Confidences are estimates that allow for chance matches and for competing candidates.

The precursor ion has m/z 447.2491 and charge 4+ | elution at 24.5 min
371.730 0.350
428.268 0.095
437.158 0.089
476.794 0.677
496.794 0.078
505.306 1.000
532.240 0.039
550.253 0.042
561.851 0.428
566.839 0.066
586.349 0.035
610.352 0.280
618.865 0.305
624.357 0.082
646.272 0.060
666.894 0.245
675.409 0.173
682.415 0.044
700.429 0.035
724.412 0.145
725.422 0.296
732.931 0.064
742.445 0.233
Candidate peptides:
- SFSDLNLGPIPKRWR [high, 99%]
Modifications: none; Formula: C82H128N24O21; Monoisotopic mass: 1784.9686 Da; Mass error: -0.7 ppm; Backbone bonds with an ion: 8 of 14; From protein: Subtilisin-like protease SBT1.6 (SBT1.6, O49607); Organism: Arabidopsis thaliana; Residues the ladder does not order: S1-S3, P11-R15
Assignments: y8^2 505.306, y7^2 476.794, y9^2 561.851, y5^2 371.730, y10^2 618.865, y5-17 725.422, y10-17^2 610.352, y11-17^2 666.894, y5 742.445, y11^2 675.409, y12-17^2 724.412, y6^2 428.268, y8-17^2 496.794, y12^2 732.931, b6-18 646.272, b5 550.253, b5-18 532.240

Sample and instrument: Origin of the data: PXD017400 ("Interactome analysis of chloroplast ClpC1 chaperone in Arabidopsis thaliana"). Taxonomy: Arabidopsis thaliana. Experimental condition: material: rosette leaf, StrepTactin affinity eluate. The enzyme used for digestion was trypsin. The instrument used was Q Exactive.